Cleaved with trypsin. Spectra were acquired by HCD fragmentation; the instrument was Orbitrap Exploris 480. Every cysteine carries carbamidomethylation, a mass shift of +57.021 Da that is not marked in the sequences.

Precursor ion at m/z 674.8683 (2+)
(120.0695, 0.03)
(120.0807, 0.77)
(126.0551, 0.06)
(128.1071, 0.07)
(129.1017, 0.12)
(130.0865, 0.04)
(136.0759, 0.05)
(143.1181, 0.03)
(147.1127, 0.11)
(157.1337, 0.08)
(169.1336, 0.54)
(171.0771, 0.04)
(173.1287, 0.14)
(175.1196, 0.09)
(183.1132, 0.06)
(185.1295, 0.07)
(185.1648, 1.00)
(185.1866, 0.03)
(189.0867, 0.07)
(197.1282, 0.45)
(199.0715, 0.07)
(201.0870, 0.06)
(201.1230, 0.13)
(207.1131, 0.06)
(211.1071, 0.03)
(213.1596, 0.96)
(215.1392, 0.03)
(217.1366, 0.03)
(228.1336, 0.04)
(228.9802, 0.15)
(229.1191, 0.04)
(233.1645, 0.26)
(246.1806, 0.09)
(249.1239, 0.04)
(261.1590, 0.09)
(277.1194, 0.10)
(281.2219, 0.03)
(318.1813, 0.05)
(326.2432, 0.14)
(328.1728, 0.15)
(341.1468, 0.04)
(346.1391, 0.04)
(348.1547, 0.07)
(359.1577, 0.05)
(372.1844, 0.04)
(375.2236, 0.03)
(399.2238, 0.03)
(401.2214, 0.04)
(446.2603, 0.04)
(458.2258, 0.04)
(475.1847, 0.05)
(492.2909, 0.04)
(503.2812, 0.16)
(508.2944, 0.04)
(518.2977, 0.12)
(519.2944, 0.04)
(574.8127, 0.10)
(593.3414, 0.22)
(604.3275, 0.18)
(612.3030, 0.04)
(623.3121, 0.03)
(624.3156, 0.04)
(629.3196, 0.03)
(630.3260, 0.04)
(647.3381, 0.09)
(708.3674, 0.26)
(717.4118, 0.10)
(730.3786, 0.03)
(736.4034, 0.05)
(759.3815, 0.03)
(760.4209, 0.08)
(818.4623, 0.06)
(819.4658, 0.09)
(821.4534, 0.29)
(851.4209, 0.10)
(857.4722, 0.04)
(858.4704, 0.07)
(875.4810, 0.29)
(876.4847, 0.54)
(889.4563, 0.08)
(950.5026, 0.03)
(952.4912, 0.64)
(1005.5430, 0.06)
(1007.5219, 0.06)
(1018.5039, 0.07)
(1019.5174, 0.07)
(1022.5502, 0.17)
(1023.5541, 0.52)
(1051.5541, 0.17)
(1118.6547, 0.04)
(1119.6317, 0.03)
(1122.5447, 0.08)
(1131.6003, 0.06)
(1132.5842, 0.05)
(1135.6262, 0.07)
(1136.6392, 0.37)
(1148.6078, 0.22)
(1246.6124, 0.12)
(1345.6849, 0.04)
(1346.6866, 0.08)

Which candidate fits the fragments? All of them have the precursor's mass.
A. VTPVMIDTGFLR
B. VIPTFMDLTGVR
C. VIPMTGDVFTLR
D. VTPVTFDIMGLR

The answer is A.

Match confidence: confident, 99%
Peaks accounted for:
m/z 120.0807: imm F
m/z 173.1287: a2
m/z 175.1196: y1
m/z 183.1132: b2-H2O
m/z 201.1230: b2
m/z 318.1813: internal GFL
m/z 492.2909: y4
m/z 574.8127: y10^2
m/z 593.3414: y5
m/z 708.3674: y6
m/z 821.4534: y7
m/z 952.4912: y8
m/z 1051.5541: y9
m/z 1131.6003: y10-NH3
m/z 1148.6078: y10